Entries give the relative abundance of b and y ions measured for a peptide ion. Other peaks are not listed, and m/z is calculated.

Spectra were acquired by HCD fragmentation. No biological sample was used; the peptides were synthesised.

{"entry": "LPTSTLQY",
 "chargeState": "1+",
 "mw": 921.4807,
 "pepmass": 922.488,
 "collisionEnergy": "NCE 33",
 "peakList": [[500.271, 1000, "b5"], [312.192, 500, "b3"], [613.356, 467, "b6"], [211.144, 417, "b2"], [741.414, 383, "b7"], [310.140, 317, "y2"], [809.404, 317, "y7"], [399.224, 250, "b4"], [423.224, 117, "y3"], [611.304, 83, "y5"], [182.081, 33, "y1"], [524.271, 17, "y4"]]}

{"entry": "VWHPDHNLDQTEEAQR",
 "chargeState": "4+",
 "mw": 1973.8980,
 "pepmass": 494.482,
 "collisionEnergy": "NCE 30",
 "peakList": [[503.257, 1000, "y4"], [374.215, 510, "y3"], [557.757, 380, "b9 2+"], [632.300, 310, "y5"], [423.214, 290, "b3"], [558.250, 290, "b14 3+"], [621.786, 230, "b10 2+"], [175.119, 190, "y1"], [286.155, 180, "b2"], [303.178, 140, "y2"], [500.243, 120, "b8 2+"], [443.701, 110, "b7 2+"], [672.310, 90, "b11 2+"], [386.680, 50, "b6 2+"], [635.294, 30, "b5"], [733.348, 30, "y6"], [886.395, 30, "b7"], [1114.506, 30, "b9"], [187.611, 20, "y3 2+"], [372.174, 20, "b9 3+"]]}

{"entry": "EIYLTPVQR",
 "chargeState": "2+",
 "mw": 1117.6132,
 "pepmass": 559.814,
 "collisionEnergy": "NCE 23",
 "peakList": [[499.299, 1000, "y4"], [600.346, 810, "y5"], [876.494, 440, "y7"], [713.430, 300, "y6"], [243.134, 290, "b2"], [406.197, 210, "b3"], [438.751, 170, "y7 2+"], [519.281, 80, "b4"], [620.329, 70, "b5"], [175.119, 30, "y1"], [300.677, 30, "y5 2+"], [250.153, 20, "y4 2+"], [303.178, 20, "y2"], [357.219, 20, "y6 2+"], [402.246, 10, "y3"]]}

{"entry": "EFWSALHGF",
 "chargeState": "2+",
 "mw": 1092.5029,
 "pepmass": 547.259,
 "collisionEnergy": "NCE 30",
 "peakList": [[631.320, 1000, "y6"], [360.167, 700, "y3"], [817.399, 560, "y7"], [544.288, 320, "y5"], [473.251, 210, "y4"], [277.118, 160, "b2"], [223.108, 50, "y2"], [166.086, 30, "y1"], [928.431, 30, "b8"], [463.198, 20, "b3"]]}

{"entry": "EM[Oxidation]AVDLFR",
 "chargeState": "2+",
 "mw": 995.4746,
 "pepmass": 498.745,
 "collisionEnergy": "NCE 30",
 "peakList": [[720.404, 1000, "y6"], [550.298, 890, "y4"], [649.367, 400, "y5"], [435.271, 290, "y3"], [322.187, 150, "y2"], [175.119, 100, "y1"], [277.085, 80, "b2"], [348.122, 40, "b3"], [434.223, 30, "y7 2+"]]}